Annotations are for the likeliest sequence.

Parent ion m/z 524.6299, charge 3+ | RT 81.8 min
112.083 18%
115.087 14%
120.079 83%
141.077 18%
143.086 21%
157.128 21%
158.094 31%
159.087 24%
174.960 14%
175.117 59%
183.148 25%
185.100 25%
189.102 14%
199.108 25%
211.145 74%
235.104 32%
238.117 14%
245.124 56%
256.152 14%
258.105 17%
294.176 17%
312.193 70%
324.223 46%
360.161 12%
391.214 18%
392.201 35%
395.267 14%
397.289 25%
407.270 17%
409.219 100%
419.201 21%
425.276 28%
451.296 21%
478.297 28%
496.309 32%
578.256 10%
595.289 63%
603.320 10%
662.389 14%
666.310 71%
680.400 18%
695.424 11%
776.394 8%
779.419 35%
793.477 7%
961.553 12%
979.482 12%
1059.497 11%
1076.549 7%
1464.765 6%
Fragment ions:
immonium F: 120.08
y1-NH3: 158.09
y1: 175.12
internal-PL-CO: 183.15
b2: 199.11
internal-PL: 211.15
y2-NH3: 245.12
b3-H2O: 294.18
b3: 312.19
y3-H2O: 391.21
internal-PLIA: 395.27
b4-H2O: 407.27
y3: 409.22
b4: 425.28
b5-H2O: 478.30
b5: 496.31
y5-NH3: 578.26
y5: 595.29
b7-H2O: 662.39
y6: 666.31
b7: 680.40
y7: 779.42
b8: 793.48
Possible sequences:
  TPLIAPSILAADFSR (confidence 99%)
PTMs: none
Theoretical neutral mass: 1570.8719 Da
Mass error: -2.6 ppm
Matched intensity: 65%
Bonds covered: 10 of 14
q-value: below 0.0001
Protein: Ribulose-phosphate 3-epimerase (rpe, Q8NQ49)
Protein positions: 5-19
Residues whose order the peaks leave open: T1-P2, P6-S7, A11-D12, F13-S14

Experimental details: Organism(s): Corynebacterium glutamicum ATCC 13032. Sample conditions: strain: ATCC 13032; genotype: wild type; material: cells; medium: glucose minimal medium; time: late exponential phase; treatment: regular iron; dose: 36 µM iron. For digestion, trypsin was used. Mass spectrometer: TripleTOF 6600.